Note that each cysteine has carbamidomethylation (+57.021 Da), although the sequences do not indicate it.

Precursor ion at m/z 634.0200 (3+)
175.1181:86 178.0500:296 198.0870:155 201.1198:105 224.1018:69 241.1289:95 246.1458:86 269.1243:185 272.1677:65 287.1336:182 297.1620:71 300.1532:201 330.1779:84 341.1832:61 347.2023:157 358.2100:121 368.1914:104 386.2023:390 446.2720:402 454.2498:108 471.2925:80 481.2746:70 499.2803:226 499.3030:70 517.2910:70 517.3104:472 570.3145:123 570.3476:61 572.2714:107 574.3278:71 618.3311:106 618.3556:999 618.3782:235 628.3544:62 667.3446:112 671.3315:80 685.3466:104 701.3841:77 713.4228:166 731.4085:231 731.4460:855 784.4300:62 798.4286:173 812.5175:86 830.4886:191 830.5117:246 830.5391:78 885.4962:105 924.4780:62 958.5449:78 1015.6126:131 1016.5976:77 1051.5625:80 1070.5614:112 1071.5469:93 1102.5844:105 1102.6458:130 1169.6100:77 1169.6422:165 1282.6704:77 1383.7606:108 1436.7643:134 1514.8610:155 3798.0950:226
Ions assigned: y1 = 175.1181 | b3-18 = 198.0870 | b4-18 = 269.1243 | b4 = 287.1336 | int IAD = 300.1532 | y3-17 = 330.1779 | y3 = 347.2023 | a5 = 358.2100 | b5-18 = 368.1914 | b5 = 386.2023 | y4 = 446.2720 | a6 = 471.2925 | b6-18 = 481.2746 | b6 = 499.2803 | y5-18 = 499.3030 | y5 = 517.3104 | b7 = 570.3145 | y6 = 618.3556 | precursor-17^3+ = 628.3544 | b8-18 = 667.3446 | b8 = 685.3466 | y14^2+ = 701.3841 | y7-18 = 713.4228 | y7 = 731.4460 | b9 = 798.4286 | y8 = 830.5117 | b11-18 = 924.4780 | b12 = 1070.5614 | b13 = 1169.6100 | b15 = 1383.7606 | b16-18 = 1436.7643 | y15 = 1514.8610
Candidate: GASAVIADLSGQVLTAVTAR
Reliability: secure, 99%
Monoisotopic mass: 1899.0425 Da
Intensity explained: 65%
Cleavages seen: 13 of 19
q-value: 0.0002
Order not shown by the fragments: G1-A4, S10-Q12, T18-A19

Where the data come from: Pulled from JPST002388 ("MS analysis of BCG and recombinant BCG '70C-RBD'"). Digestion: trypsin. The experiment used TripleTOF 5600 as its mass spectrometer.